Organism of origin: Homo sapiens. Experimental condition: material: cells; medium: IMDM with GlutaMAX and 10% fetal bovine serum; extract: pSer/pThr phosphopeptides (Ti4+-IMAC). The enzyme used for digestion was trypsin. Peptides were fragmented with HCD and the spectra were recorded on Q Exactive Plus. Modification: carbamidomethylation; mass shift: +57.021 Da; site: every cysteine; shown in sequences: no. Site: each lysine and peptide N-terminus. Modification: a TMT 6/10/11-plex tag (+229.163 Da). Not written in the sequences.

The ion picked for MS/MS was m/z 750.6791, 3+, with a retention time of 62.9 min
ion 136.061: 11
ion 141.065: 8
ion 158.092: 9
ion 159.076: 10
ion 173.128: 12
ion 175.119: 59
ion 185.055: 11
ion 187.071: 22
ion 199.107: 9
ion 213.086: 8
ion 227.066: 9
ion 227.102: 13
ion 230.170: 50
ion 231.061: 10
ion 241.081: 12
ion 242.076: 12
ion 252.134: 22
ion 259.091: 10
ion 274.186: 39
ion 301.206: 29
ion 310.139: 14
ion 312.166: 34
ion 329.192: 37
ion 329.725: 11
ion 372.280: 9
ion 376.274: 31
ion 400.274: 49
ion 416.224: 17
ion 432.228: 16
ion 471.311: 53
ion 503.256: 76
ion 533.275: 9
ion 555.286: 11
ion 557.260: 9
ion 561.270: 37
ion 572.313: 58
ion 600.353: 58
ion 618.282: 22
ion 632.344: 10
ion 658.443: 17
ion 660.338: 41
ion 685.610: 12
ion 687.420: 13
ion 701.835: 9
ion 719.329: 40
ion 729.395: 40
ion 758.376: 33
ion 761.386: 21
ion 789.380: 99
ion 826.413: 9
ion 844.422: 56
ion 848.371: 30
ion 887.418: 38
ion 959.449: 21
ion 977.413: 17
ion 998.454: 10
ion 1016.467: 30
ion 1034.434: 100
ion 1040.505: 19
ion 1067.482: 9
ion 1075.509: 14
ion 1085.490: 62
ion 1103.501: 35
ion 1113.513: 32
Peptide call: AVAEEDN(deam)GSIGEETDSSPGR [firm, 99%]
Formula: C87[13C]4H145N24[15N]O41
Matched intensity: 61%
Backbone bonds with an ion: 18 of 19
Protein's organism: Homo sapiens
Measured neutral mass: 2249.015 Da
Fragment annotation:
158.092 → y1-NH3+
159.076 → internal-GE-CO
175.119 → y1+
187.071 → internal-GE
230.170 → tag ion
231.061 → internal-DN(deam)
241.081 → internal-EE-H2O
252.134 → y5++
259.091 → internal-EE
301.206 → b1+
312.166 → y3-NH3+
329.192 → y3+
372.280 → a2+
400.274 → b2+
416.224 → y4+
471.311 → b3+
503.256 → y5+
600.353 → b4+
618.282 → y6+
719.329 → y7+
729.395 → b5+
826.413 → b6-H2O+
844.422 → b6+
848.371 → y8+
959.449 → b7+
977.413 → y9+
998.454 → b8-H2O+
1016.467 → b8+
1034.434 → y10+
1075.509 → a9+
1085.490 → b9-H2O+
1103.501 → b9+